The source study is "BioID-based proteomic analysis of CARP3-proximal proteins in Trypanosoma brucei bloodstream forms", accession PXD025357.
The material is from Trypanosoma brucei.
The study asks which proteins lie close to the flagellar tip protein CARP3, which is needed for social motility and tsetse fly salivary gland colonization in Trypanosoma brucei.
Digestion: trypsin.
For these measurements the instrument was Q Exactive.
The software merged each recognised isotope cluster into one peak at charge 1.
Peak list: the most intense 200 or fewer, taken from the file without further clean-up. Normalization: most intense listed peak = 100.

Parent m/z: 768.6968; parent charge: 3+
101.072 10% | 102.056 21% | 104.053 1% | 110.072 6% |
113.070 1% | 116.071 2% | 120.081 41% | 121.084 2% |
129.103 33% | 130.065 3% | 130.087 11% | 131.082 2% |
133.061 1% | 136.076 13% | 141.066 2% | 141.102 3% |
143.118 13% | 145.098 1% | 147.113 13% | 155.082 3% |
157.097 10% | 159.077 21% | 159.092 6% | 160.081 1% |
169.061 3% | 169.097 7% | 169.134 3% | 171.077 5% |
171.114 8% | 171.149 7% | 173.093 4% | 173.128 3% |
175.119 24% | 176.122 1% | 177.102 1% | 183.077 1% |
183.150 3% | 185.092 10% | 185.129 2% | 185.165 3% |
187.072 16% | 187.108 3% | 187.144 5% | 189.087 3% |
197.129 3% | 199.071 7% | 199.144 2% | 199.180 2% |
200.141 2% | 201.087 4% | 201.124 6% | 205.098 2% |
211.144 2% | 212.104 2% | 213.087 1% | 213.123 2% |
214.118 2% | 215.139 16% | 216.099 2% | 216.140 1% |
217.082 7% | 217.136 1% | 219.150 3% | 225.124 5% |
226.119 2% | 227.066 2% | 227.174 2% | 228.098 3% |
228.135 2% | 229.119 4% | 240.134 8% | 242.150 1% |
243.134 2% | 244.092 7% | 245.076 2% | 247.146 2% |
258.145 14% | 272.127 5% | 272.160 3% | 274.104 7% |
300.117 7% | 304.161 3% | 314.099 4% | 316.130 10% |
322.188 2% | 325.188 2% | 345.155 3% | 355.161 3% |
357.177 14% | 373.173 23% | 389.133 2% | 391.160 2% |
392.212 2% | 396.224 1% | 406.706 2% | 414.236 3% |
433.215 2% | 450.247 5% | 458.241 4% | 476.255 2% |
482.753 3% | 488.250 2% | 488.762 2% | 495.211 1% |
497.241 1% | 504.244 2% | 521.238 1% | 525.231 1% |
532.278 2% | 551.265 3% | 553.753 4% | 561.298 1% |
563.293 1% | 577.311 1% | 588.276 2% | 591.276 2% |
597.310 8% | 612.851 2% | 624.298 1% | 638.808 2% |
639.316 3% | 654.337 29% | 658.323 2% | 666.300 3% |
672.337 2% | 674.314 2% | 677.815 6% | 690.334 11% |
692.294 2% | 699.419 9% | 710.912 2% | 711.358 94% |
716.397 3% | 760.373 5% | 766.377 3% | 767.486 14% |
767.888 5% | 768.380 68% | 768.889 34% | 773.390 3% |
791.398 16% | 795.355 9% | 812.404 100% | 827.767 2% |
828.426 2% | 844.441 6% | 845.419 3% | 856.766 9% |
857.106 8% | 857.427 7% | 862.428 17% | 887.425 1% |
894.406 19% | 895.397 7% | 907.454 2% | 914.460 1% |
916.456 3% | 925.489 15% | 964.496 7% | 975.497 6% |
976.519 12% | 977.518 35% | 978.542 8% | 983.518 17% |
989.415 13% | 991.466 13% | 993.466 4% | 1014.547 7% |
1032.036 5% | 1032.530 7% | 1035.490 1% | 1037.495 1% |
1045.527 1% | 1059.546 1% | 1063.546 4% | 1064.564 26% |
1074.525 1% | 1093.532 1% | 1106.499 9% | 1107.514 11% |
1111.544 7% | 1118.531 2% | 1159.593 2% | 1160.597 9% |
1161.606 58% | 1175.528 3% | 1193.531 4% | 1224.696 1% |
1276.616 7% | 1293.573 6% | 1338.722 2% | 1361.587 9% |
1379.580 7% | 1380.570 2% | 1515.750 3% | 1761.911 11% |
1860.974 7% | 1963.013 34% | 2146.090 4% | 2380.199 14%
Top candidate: VGEKFETAEDSEGLTGGFQFR
Conf.: secure, 99%
Modified residues: none | Monoisotopic mass: 2303.0706 Da | Intensity explained: 36% | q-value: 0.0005
Assigned peaks: 175.119: y1, 322.188: y2, 450.247: y3, 597.310: y4, 654.337: y5, 711.358: y6, 812.404: y7, 406.706: y7++, 925.489: y8, 1111.544: y10, 157.097: b2, 414.236: b4, 561.298: b5, 690.334: b6, 791.398: b7, 862.428: b8, 991.466: b9, 1106.499: b10, 553.753: b10++, 1193.531: b11, 1379.580: b13, 433.215: y3-NH3, 964.496: y9-H2O, 482.753: y9-H2O++, 1093.532: y10-H2O, 591.276: y11-NH3++, 396.224: b4-H2O, 672.337: b6-H2O, 773.390: b7-H2O, 845.419: b8-NH3, 1175.528: b11-H2O, 1361.587: b13-H2O, 129.103: a2, 258.145: a3, 216.099: int(TGG), 272.160: int(GLT), 274.104: int(SEG), 389.133: int(DSEG), 101.072: imm Q, 102.056: imm E, 120.081: imm F, 121.084: imm F isotope, 176.122: y1 isotope